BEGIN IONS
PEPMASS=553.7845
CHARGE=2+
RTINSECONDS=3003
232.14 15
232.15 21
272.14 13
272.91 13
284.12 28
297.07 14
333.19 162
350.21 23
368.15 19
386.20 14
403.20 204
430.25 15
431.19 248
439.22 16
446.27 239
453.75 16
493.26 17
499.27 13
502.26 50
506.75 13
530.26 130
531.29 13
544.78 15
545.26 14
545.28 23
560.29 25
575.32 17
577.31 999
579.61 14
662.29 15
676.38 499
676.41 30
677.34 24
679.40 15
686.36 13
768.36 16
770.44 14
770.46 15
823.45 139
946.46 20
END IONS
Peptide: (pyro)-QTAFVMLTGR
Estimated confidence: 0.99
Elemental formula: C49H79N13O14S | Error: -4.1 ppm | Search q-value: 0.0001 | Species: Caulobacter vibrioides | Measured neutral mass: 1105.554 Da
Matched peaks:
m/z 232.14: y2
m/z 284.12: b3
m/z 333.19: y3
m/z 403.20: a4
m/z 431.19: b4
m/z 446.27: y4
m/z 502.26: a5
m/z 530.26: b5
m/z 544.78: prec-18^2
m/z 560.29: y5-17
m/z 577.31: y5
m/z 676.38: y6
m/z 823.45: y7

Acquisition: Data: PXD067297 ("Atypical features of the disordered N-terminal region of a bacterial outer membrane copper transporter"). Species: Caulobacter vibrioides NA1000. The sample: strain: NA1000; medium: PYE. Protein cleavage by trypsin. Instrument | timsTOF Pro.